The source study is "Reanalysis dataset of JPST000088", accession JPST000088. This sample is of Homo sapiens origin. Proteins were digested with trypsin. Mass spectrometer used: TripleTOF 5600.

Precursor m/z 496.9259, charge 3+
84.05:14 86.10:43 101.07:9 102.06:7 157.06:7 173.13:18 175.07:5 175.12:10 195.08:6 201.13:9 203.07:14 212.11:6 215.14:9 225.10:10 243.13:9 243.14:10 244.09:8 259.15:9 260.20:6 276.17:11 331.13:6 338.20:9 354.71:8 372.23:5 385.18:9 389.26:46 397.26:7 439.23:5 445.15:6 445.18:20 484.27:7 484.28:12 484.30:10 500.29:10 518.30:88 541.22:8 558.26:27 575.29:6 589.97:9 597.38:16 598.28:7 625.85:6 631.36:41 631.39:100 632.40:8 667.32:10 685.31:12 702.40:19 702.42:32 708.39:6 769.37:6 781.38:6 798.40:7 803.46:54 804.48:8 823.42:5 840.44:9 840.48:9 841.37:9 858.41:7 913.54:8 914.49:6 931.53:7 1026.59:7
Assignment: SDQNLQTALELTR (99%)
Modified residues: none
Precursor error: -1.4 ppm
Cleavages seen: 10 of 12
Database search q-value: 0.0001
Protein: Importin-7 (IPO7, O95373)
Protein positions: 490-502
Taxon: Homo sapiens
Precursor neutral mass: 1487.756 Da
Residues whose order the peaks leave open: S1-D2, T12-R13
Peak assignments:
276.17	y2 +TR
389.26	y3 +L
518.30	y4 +E
631.39	y5 +L
702.42	y6 +A
803.46	y7 +T
931.53	y8 +Q
203.07	b2 +SD
331.13	b3 +Q
445.18	b4 +N
558.26	b5 +L
858.41	b8 +QTA
259.15	y2-NH3
372.23	y3-NH3
500.29	y4-H2O
914.49	y8-NH3
1026.59	y9-H2O
541.22	b5-NH3
841.37	b8-NH3
175.07	a2
215.14	int. LT
244.09	int. DQ
86.10	immonium L/I
102.06	immonium E